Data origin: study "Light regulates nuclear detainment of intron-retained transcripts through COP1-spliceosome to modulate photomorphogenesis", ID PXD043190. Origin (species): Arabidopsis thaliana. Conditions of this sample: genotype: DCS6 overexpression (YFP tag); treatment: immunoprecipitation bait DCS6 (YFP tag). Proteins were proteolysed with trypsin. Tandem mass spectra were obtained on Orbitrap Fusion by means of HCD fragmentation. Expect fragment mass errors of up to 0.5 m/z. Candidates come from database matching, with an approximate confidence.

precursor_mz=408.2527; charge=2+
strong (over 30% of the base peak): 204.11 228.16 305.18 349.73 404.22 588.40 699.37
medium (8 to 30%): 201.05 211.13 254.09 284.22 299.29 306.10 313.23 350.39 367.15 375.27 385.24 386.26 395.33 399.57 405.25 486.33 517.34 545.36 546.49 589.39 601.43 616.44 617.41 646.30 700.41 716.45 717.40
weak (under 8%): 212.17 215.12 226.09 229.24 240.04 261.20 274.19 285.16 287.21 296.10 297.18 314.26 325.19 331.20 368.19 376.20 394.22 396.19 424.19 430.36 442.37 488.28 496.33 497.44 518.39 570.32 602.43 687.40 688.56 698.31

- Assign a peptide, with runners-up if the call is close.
  VQAIVTGK
Assignment confidence: 0.99
Lower-ranked matches: none found

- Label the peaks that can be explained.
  {"204.11": "y(2)", "211.13": "b(2)-NH3", "228.16": "b(2)", "287.21": "y(3)-H2O", "299.29": "b(3)", "305.18": "y(3)", "394.22": "b(4)-H2O", "395.33": "b(4)-NH3", "404.22": "y(4)", "405.25": "y(4)+i", "517.34": "y(5)", "518.39": "y(5)+i", "570.32": "y(6)-H2O", "588.40": "y(6)", "589.39": "y(6)+i", "699.37": "y(7)-NH3", "700.41": "y(7)-NH3+i", "716.45": "y(7)", "717.40": "y(7)+i"}

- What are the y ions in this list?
  y2, y3, y4, y5, y6 and y7.

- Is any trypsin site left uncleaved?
  The peptide contains none.

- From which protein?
  Chlorophyll a-b binding protein 3, chloroplastic (LHCB3, Q9S7M0), residues 229 to 236; the same sequence is also encoded elsewhere (other genes: 17).

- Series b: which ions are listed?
  b2 and b3.